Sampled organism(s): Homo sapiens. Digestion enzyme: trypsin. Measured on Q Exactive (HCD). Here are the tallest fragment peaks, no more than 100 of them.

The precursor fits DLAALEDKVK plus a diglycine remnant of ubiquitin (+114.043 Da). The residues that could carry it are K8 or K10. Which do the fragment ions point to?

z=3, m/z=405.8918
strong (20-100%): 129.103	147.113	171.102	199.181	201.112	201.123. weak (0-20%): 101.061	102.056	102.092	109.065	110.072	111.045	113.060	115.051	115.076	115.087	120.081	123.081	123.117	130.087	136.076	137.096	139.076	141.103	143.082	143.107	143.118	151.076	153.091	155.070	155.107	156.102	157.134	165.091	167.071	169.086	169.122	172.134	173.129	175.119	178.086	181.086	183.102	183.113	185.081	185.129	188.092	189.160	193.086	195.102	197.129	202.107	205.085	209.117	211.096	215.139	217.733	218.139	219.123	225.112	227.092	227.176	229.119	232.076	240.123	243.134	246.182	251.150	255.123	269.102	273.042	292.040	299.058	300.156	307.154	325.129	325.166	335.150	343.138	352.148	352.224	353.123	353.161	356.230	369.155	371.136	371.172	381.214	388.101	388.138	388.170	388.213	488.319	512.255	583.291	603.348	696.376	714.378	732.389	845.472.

The location is K8: DLAALEDK(+114.04)VK. K8 accounts for y1 at 147.113 and y2 at 246.182, which K10 cannot do.

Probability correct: 0.99
Annotation: E immonium = 102.056, y1-H2O = 129.103, y1-NH3 = 130.087, y1 = 147.113, a2 = 201.123, b2 = 229.119, y2 = 246.182, b3 = 300.156, y3 = 488.319, y4 = 603.348, y5-H2O = 714.378, y5 = 732.389, y6 = 845.472